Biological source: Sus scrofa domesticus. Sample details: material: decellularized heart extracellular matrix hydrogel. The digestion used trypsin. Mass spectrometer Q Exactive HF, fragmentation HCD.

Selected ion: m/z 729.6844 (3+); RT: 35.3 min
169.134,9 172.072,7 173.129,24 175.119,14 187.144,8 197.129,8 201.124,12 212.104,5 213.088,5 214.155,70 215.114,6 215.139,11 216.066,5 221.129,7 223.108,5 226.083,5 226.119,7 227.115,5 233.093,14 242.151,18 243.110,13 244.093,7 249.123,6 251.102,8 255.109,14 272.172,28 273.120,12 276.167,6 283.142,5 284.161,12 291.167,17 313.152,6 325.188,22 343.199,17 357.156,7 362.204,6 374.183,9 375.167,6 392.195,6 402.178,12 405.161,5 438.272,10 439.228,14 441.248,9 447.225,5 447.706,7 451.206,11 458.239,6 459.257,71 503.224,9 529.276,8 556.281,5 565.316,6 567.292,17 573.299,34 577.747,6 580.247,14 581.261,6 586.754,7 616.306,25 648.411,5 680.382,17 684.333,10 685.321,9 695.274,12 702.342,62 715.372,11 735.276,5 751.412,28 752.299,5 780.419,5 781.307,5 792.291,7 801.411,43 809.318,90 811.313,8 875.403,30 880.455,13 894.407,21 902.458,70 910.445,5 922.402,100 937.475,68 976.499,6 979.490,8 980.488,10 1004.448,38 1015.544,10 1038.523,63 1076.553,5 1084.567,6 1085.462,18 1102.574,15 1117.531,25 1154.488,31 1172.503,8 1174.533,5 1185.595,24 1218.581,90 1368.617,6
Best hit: [Carbamidomethyl]-NAAHEDGGIYSLTVENPAGSK - 65%
Measured neutral mass: 2186.031 Da
Annotation:
b1 172.072
internal-SL-CO 173.129
internal-LT-CO 187.144
internal-LT-H2O 197.129
internal-SL 201.124
internal-NP 212.104
a2 215.114
internal-LT 215.139
y5-H2O++ 221.129
internal-YS-CO 223.108
b2-NH3 226.083
internal-PAG 226.119
internal-YS-H2O 233.093
b2 243.110
internal-EN 244.093
internal-YS 251.102
internal-NPA 283.142
y3 291.167
internal-PAGS 313.152
y4 362.204
b8++ 405.161
y5-H2O 441.248
b4 451.206
y5 459.257
y6 573.299
b11-H2O++ 577.747
b5 580.247
b11++ 586.754
y7-H2O 684.333
y7-NH3 685.321
b6 695.274
y7 702.342
b7-NH3 735.276
b7 752.299
b8-NH3 792.291
y8 801.411
b8 809.318
a9 894.407
y9 902.458
b9 922.402
y10 1015.544
y11-H2O 1084.567
b10 1085.462
y11 1102.574
b11-H2O 1154.488
b11 1172.503
b13-H2O 1368.617